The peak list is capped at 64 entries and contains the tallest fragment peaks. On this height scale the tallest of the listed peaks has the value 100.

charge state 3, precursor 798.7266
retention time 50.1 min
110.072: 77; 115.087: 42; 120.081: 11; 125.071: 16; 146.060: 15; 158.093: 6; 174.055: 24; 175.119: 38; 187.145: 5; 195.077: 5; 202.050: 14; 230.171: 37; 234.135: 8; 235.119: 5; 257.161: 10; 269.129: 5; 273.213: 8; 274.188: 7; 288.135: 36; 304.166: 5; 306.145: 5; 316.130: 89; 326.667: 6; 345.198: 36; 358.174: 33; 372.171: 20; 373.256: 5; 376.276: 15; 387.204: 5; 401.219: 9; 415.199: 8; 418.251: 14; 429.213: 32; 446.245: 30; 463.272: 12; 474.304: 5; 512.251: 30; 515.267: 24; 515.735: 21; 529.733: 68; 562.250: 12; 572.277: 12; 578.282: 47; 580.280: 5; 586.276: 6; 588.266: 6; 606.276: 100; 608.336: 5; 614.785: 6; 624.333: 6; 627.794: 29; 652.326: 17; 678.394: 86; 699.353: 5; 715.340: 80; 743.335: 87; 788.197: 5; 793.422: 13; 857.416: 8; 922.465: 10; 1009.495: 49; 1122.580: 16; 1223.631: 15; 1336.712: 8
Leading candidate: [+229.1629]-DTC[+57.0215]HPW[+31.9898]LTISEDGFTVVR
Certainty: good, 90%
Chemical formula: C102[13C]4H161N26[15N]O34S; Calculated mass: 2393.1525 Da; Error: +2.3 ppm; Intensity explained: 74%; Source protein: Fibronectin type III and SPRY domain-containing protein 2 (Fsd2, Q8BZ52); Residues: 538-555; Protein's organism: Mus musculus; Residues whose order the peaks leave open: P5-W6, G13-F14
Fragment assignments: 606.28 is b3; 316.13 is internal-PW[+31.9898]; 743.34 is b4; 678.39 is y6; 715.34 is a4; 110.07 is imm(H); 529.73 is b6(2+); 1009.50 is y9; 578.28 is a3; 175.12 is y1; 230.17 is intact tag; 288.14 is internal-PW[+31.9898]-28; 345.20 is b1; 429.21 is internal-PW[+31.9898]L; 446.25 is b2; 627.79 is b8-18(2+); 372.17 is b4(2+); 1122.58 is y10; 1223.63 is y11; 418.25 is a2; 793.42 is y7; 120.08 is imm(F); 257.16 is y2-17; 922.47 is y8; 1336.71 is y12; 274.19 is y2; 586.28 is b7(2+); 158.09 is y1-17; 588.27 is b3-18; 373.26 is y3; 306.15 is internal-GFT; 474.30 is y4; 235.12 is internal-HP

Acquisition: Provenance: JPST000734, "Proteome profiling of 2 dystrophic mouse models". In terms of species, the sample is from Mus musculus. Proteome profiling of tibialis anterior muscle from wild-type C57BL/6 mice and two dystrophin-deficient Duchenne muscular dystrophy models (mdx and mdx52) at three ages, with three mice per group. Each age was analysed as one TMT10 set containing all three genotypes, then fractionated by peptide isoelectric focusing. Conditions of this sample: strain: C57BL/6 background; material: tibialis anterior muscle; health: mixed: healthy and Duchenne muscular dystrophy models; time: 16 weeks of age; multiplexed genotypes: wild type, mdx, mdx52 (3 mice each); fraction: IEF fraction 45. Peptides were generated by digestion with trypsin. Instrument: Q Exactive; fragmentation: HCD.